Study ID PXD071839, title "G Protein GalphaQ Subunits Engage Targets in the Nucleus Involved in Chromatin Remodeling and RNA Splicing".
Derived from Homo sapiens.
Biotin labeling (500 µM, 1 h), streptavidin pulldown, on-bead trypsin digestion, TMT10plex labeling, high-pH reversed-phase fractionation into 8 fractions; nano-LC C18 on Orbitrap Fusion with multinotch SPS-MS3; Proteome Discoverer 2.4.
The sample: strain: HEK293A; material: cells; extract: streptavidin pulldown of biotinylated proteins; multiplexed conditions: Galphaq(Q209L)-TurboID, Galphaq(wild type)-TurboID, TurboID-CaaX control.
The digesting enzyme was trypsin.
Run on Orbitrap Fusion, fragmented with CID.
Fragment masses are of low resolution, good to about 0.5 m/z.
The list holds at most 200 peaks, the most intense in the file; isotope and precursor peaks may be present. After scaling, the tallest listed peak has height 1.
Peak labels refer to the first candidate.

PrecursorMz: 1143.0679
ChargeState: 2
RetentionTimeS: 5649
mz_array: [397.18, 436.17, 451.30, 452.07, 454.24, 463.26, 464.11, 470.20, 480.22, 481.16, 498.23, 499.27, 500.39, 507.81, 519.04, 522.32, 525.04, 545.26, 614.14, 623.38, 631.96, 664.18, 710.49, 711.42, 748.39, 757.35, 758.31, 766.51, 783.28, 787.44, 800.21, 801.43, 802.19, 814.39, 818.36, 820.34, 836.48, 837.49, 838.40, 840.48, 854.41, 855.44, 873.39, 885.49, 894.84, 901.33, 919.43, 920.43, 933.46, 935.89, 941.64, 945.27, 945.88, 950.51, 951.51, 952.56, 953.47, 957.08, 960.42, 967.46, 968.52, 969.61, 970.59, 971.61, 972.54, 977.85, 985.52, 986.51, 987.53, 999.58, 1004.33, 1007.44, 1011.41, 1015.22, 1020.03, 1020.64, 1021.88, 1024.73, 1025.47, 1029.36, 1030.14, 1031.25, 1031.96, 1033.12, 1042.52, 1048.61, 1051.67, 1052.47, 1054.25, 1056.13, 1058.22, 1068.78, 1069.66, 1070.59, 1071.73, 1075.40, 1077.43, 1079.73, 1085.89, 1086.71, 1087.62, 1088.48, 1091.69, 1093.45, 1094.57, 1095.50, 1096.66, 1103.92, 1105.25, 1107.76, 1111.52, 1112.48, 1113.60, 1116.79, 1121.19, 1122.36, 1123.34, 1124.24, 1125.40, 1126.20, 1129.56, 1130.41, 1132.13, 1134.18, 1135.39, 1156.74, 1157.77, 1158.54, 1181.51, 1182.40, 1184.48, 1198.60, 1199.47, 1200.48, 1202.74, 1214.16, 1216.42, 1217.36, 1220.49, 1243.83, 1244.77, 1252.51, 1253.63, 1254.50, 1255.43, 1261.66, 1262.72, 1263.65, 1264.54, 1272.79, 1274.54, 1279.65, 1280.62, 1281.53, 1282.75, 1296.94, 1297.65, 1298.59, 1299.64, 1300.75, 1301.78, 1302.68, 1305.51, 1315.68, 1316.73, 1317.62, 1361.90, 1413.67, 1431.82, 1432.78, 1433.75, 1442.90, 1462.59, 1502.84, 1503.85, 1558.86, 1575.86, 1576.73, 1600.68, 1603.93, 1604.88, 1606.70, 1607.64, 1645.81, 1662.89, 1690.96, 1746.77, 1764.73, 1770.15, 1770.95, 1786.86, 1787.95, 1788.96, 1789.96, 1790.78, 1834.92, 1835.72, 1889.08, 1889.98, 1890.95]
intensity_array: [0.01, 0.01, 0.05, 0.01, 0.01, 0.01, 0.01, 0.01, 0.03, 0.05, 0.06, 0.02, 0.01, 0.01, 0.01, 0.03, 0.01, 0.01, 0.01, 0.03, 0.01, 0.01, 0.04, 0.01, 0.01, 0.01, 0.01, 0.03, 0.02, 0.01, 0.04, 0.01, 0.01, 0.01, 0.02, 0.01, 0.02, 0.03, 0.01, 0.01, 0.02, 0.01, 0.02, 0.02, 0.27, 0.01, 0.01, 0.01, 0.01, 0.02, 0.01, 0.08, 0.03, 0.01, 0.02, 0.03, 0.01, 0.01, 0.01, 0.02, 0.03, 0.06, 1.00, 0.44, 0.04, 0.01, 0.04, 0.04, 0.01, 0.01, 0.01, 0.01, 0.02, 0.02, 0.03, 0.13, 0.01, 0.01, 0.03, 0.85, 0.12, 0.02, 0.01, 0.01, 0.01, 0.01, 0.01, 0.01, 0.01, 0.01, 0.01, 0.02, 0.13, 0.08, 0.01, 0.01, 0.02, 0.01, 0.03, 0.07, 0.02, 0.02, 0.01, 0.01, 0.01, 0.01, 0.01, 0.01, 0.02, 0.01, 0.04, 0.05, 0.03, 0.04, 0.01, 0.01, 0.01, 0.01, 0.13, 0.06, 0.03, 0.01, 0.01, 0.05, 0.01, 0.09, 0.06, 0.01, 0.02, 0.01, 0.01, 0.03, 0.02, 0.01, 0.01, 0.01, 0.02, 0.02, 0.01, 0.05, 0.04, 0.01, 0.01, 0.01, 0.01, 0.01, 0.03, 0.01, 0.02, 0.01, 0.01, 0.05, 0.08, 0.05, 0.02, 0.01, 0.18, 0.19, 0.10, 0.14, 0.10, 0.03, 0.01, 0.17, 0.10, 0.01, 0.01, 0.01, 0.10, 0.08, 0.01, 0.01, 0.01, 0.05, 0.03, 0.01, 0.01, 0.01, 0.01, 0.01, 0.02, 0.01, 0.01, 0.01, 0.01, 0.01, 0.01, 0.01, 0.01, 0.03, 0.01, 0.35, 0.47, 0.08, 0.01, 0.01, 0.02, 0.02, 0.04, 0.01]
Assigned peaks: 451.30: y1 +K(tmtpro); 522.32: y2 +A; 623.38: y3 +T; 710.49: y4 +S; 970.59: y6 +PY; 1069.66: y7 +V; 1156.74: y8 +S; 1243.83: y9 +S; 1300.75: y10 +G; 1431.82: y11 +M; 1502.84: y12 +A; 1787.95: y15 +PST; 894.84: y15^2; 1889.08: y16 +T; 945.27: y16^2; 1029.36: y18^2 +PA; 498.23: b5; 854.41: b9; 985.52: b10 +M; 1129.56: b12 +GS; 1315.68: b14 +SV; 952.56: y6-H2O; 1770.95: y15-NH3; 480.22: b5-H2O; 481.16: b5-NH3; 766.51: b8-NH3; 837.49: b9-NH3; 967.46: b10-H2O; 968.52: b10-NH3; 1025.47: b11-NH3; 1111.52: b12-H2O; 1112.48: b12-NH3; 1198.60: b13-H2O; 1297.65: b14-H2O; 1298.59: b14-NH3; 1134.18: precursor-H2O^2; 499.27: b5 M+1; 711.42: y4 M+1; 838.40: b9-NH3 M+1; 855.44: b9 M+1; 953.47: y6-H2O M+1; 971.61: y6 M+1; 1070.59: y7 M+1; 1113.60: b12-NH3 M+1; 1130.41: b12 M+1; 1157.77: y8 M+1; 1244.77: y9 M+1; 1299.64: b14-NH3 M+1; 1301.78: y10 M+1; 1316.73: b14 M+1; 1432.78: y11 M+1; 1503.85: y12 M+1; 1788.96: y15 M+1
Potential peptides:
1. NNPATPSTAMGSSVPYSTAK(tmtpro) - confident
Modified residues: a TMTpro tag on K20; Elemental formula: C91[13C]7H158N24[15N]2O34S; Calculated mass: 2284.1330 Da; Precursor mass error: -5.1 ppm; Cleavages seen: 14 of 19; Precursor neutral mass: 2284.121 Da; Residues the ladder does not order: P3-A4, P6-T8, P15-Y16